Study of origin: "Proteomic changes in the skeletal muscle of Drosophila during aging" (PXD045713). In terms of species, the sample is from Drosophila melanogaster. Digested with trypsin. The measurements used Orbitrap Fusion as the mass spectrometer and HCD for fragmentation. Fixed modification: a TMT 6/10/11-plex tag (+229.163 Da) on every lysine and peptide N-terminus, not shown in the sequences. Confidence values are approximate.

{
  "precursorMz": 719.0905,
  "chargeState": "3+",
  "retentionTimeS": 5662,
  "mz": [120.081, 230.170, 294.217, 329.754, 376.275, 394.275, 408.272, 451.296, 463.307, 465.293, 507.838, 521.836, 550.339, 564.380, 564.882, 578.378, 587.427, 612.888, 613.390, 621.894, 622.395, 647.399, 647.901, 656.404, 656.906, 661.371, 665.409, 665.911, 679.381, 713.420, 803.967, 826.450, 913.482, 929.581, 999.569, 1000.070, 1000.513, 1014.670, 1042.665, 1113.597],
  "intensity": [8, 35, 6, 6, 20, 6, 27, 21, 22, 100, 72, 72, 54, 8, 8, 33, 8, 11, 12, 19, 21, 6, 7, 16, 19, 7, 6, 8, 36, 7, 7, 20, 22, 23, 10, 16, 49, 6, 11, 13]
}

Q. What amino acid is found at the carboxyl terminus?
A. Lysine [K].

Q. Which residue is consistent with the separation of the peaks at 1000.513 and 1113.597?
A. Between the peaks lies a gap of 113.084, matching leucine or isoleucine (L/I), for which the residue mass is 113.084.

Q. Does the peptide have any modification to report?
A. None.

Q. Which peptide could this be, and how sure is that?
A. KVENIISSFESSK [99%]

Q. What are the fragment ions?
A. {"immonium F": 120.081, "cleaved tag": 230.170, "b1^2+": 294.217, "y1": 376.275, "b3^2+": 408.272, "y2": 463.307, "b4^2+": 465.293, "b5^2+": 521.836, "y3": 550.339, "b6^2+": 578.378, "b1": 587.427, "b7-H2O^2+": 612.888, "b7-H2O^2+ M+1": 613.390, "b7^2+": 621.894, "b7^2+ M+1": 622.395, "b8-H2O^2+": 656.404, "b8-H2O^2+ M+1": 656.906, "y4-H2O": 661.371, "b8^2+": 665.409, "b8^2+ M+1": 665.911, "y4": 679.381, "precursor-NH3^3+": 713.420, "y5": 826.450, "y6": 913.482, "b4": 929.581, "y7": 1000.513, "a5": 1014.670, "b5": 1042.665, "y8": 1113.597}

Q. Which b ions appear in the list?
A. b1, b3, b4, b5, b6, b7 and b8.